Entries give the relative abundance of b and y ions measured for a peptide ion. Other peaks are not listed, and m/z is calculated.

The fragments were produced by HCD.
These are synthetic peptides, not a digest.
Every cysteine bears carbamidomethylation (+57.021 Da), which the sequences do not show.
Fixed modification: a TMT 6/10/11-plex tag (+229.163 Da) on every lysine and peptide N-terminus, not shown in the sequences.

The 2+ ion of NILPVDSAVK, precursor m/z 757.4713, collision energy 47
344.213 / 100% = b1, 457.297 / 42% = b2, 376.276 / 25% = y1, 570.381 / 16% = b3, 633.413 / 10% = y4
475.344 / 9% = y2, 546.381 / 4% = y3, 944.561 / 4% = y7, 748.440 / 3% = y5, 881.529 / 2% = b6
847.509 / 1% = y6

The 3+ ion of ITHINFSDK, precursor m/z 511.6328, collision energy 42
444.302 / 100% = b2, 581.361 / 79% = b3, 376.276 / 62% = y1, 291.184 / 44% = b3++, 578.335 / 42% = y3
343.254 / 40% = b1, 491.303 / 24% = y2, 404.748 / 20% = b5++, 725.403 / 19% = y4, 839.446 / 14% = y5
347.726 / 5% = b4++, 694.445 / 3% = b4, 478.282 / 1% = b6++, 808.488 / 1% = b5

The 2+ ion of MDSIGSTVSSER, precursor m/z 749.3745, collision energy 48
175.119 / 100% = y1, 476.238 / 70% = b2, 563.270 / 49% = b3, 361.211 / 24% = b1, 733.375 / 18% = b5
676.354 / 11% = b4, 304.162 / 10% = y2, 478.226 / 10% = y4, 391.194 / 9% = y3, 820.407 / 9% = b6
1022.511 / 7% = y10, 822.395 / 5% = y8, 577.294 / 4% = y5, 678.342 / 3% = y6, 921.455 / 3% = b7
383.190 / 1% = y7++, 935.479 / 1% = y9, 1137.538 / 1% = y11

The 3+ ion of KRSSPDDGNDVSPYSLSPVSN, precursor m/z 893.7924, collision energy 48
765.899 / 100% = b10++, 622.854 / 84% = b7++, 565.340 / 55% = b6++, 220.093 / 33% = y2, 133.061 / 26% = y1
708.386 / 18% = b9++, 416.214 / 12% = y4, 651.364 / 9% = b8++, 1244.700 / 8% = b7, 815.433 / 7% = b11++
1129.673 / 6% = b6, 372.268 / 5% = b2++, 858.949 / 5% = b12++, 459.300 / 4% = b4++, 319.161 / 3% = y3
507.827 / 3% = b5++, 1530.791 / 3% = b10, 415.784 / 2% = b3++, 743.529 / 2% = b2, 1415.764 / 2% = b9
503.246 / 1% = y5

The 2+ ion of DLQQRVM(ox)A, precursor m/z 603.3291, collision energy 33
345.197 / 100% = b1, 435.753 / 95% = b5++, 586.340 / 75% = b3, 558.805 / 57% = b7++, 237.090 / 54% = y2
861.461 / 49% = y7, 458.281 / 36% = b2, 485.288 / 32% = b6++, 714.398 / 20% = b4, 748.377 / 20% = y6
336.159 / 17% = y3, 620.318 / 13% = y5, 492.260 / 12% = y4

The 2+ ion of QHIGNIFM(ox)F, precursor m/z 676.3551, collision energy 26
593.816 / 100% = b8++, 520.298 / 60% = b7++, 446.764 / 53% = b6++, 892.520 / 50% = b6, 1039.589 / 43% = b7
313.122 / 31% = y2, 779.436 / 25% = b5, 390.222 / 24% = b5++, 460.190 / 23% = y3, 608.372 / 17% = b3
495.288 / 14% = b2, 665.393 / 6% = b4, 358.229 / 3% = b1, 744.339 / 3% = y6, 857.423 / 3% = y7
333.200 / 2% = b4++, 573.274 / 2% = y4, 994.482 / 2% = y8, 166.086 / 1% = y1

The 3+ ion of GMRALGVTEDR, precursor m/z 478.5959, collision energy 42
175.119 / 100% = y1, 290.146 / 43% = y2, 676.326 / 30% = y6, 287.670 / 23% = b3++, 520.236 / 21% = y4
408.242 / 19% = b6++, 418.232 / 15% = b2, 508.300 / 13% = b8++, 630.334 / 11% = b10++, 789.410 / 9% = y7
287.192 / 8% = b1, 457.776 / 8% = b7++, 860.447 / 8% = y8, 572.821 / 6% = b9++, 619.305 / 6% = y5
419.188 / 5% = y3, 323.189 / 3% = b4++, 815.476 / 3% = b6, 379.731 / 2% = b5++, 574.298 / 1% = y10++

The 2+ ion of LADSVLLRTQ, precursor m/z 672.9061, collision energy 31
529.318 / 100% = b3, 816.494 / 75% = y7, 343.254 / 50% = b1, 549.348 / 50% = b8++, 599.871 / 25% = b9++
715.419 / 25% = b5, 828.503 / 25% = b6, 1002.558 / 25% = y9